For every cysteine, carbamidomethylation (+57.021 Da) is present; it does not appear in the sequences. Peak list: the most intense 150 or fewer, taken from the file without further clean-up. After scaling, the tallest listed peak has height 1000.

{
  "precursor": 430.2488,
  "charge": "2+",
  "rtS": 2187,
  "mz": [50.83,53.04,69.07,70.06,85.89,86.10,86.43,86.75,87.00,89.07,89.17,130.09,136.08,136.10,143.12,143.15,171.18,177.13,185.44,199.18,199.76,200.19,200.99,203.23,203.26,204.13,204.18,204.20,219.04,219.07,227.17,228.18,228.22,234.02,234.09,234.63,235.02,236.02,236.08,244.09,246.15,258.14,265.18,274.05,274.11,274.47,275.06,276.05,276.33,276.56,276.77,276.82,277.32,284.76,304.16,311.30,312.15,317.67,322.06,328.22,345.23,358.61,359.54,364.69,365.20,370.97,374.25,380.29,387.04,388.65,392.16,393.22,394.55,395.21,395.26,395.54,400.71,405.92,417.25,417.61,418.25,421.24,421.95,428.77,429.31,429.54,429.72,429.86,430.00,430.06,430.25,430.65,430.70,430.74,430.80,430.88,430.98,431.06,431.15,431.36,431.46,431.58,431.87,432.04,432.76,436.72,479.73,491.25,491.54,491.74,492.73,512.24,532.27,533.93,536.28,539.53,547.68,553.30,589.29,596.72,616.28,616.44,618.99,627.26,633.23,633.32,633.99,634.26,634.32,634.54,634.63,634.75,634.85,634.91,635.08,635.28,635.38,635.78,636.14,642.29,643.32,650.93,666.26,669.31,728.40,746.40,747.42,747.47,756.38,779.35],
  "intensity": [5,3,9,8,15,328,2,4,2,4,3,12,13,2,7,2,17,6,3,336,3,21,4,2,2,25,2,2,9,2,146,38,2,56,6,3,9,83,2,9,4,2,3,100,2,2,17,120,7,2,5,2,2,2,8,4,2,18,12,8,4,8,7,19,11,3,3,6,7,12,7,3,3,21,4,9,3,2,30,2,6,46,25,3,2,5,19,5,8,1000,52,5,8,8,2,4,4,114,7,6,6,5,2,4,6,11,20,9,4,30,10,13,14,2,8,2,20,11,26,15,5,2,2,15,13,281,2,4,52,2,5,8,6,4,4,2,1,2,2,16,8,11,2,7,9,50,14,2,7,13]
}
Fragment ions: 304.16 [y2 +ER], 417.25 [y3 +L], 532.27 [y4 +D], 633.32 [y5 +T], 746.40 [y6 +I], 227.17 [b2 +II], 328.22 [b3 +T], 728.40 [y6-H2O], 365.20 [y6-NH3++], 199.18 [a2], 421.24 [precursor-H2O++], 430.25 [precursor++], 86.10 [L/I immonium], 200.19 [a2 iso1], 228.18 [b2 iso1], 418.25 [y3 iso1], 634.32 [y5 iso1]
Assignment: IITDLER
Conf.: high
Modified residues: none | Molecular formula: C37H66N10O13 | Theoretical neutral mass: 858.4811 Da | Error: +2.3 ppm | Protein match: Phosphate-specific transport system accessory protein PhoU (phoU2, I3R763) | Protein positions: 87-93 | Organism: Haloferax mediterranei

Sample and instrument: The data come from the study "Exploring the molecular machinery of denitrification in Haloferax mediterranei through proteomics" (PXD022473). Species of origin: Haloferax mediterranei ATCC 33500. Recorded for this sample: strain: R-4 (ATCC 33500); material: membrane fraction (detergent micelles); genotype: wild type; treatment: anaerobic with 50 mM nitrate (denitrifying); time: 6 days anaerobic incubation; medium: 20% salt water with 0.5% yeast extract; extract: Triton X-100 solubilised membrane proteins; method: reversed-phase peptide LC, positive ESI QTOF, Auto MS/MS. Protease for the digest: trypsin. Ion dissociation was performed by CID.